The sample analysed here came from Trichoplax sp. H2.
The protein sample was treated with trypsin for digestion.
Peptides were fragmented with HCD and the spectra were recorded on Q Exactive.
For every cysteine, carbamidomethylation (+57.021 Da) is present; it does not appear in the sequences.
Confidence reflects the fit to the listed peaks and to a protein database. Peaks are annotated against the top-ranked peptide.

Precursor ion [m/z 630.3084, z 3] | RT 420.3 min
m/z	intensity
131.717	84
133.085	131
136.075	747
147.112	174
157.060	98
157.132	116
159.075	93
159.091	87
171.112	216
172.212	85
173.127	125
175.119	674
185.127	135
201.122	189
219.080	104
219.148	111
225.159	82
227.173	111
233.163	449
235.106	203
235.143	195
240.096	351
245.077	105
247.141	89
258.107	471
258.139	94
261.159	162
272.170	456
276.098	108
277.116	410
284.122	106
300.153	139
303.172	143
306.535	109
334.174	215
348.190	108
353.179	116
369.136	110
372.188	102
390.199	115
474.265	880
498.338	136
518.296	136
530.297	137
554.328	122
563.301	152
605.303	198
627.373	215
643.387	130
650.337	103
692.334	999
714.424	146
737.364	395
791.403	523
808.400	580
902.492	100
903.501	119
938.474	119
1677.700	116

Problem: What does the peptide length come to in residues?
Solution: The peptide has 16 residues.

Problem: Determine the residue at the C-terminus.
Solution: Arginine, written R.

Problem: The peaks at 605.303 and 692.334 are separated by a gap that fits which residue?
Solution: A residue mass of 87.032, that of serine (S), matches the observed gap of 87.031.

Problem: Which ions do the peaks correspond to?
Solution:
  175.119 y_1
  474.265 y_4
  605.303 y_5
  692.334 y_6
  791.403 y_7
  938.474 y_8
  261.159 b_2
  390.199 b_3
  372.188 b_3-H2O
  233.163 a_2
  276.098 int SMG
  300.153 int EVA
  334.174 int FVS

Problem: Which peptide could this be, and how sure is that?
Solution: IFEVADEFFVSMGLER [firm, 99%]

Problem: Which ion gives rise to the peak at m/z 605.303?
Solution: Peak at m/z 605.303, assigned y_5: the last 5 residues (MGLER), charge 1+.

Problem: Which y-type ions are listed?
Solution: y1, y4, y5, y6, y7 and y8.

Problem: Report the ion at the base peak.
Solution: The peak at m/z 692.334 is assigned to y_6, which represents the last 6 residues (SMGLER), charge 1+.